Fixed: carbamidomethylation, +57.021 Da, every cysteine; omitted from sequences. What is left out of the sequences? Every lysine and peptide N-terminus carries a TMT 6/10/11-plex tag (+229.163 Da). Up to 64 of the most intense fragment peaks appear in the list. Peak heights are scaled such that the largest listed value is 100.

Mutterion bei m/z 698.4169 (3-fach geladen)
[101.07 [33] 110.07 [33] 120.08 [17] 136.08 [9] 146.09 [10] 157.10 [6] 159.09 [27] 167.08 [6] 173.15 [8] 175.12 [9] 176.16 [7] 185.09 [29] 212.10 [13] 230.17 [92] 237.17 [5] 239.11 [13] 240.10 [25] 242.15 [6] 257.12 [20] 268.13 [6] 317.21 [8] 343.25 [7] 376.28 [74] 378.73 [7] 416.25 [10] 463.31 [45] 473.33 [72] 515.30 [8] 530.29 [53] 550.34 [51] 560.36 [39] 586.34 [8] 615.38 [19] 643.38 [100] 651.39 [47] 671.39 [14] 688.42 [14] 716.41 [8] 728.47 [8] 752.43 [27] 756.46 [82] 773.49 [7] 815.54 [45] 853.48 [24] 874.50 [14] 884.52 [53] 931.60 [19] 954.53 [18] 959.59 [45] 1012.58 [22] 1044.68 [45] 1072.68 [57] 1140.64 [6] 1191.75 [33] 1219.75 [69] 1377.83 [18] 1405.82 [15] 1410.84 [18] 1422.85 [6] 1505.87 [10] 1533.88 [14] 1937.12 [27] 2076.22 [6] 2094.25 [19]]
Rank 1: LKDGSLFWQSPK, confident, 99%
Modified residues: only the fixed ones; Molecular formula: C90[13C]12H160N19[15N]3O24; Calculated monoisotopic mass: 2092.2289 Da; Precursor error: -0.0 ppm; Explained intensity: 46%; Backbone bonds with an ion: 9 of 11; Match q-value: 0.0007; Protein match: Ubiquitin-like modifier-activating enzyme 6 (UBA6, A0AVT1); Residues: 728-739; Taxon: Homo sapiens; Observed mass: 2092.229 Da; Order not fixed by the main ion series: K2-D3, G4-S5
Marked peaks: immonium Q (101.07), immonium F (120.08), immonium W (159.09), intact tag (230.17), y2(2+) (237.17), b1 (343.25), y1 (376.28), y2 (473.33), y3 (560.36), y4-NH3 (671.39), y4 (688.42), b3 (815.54), y5 (874.50), a5 (931.60), b5 (959.59), a6 (1044.68), b6 (1072.68), a7 (1191.75), b7 (1219.75), a8 (1377.83), b8 (1405.82), b9 (1533.88)

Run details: Origin (species): Homo sapiens. Proteins were proteolysed with trypsin. Acquisition was done on Q Exactive HF-X. Fragments with a clear isotope pattern were recalculated as singly charged ions.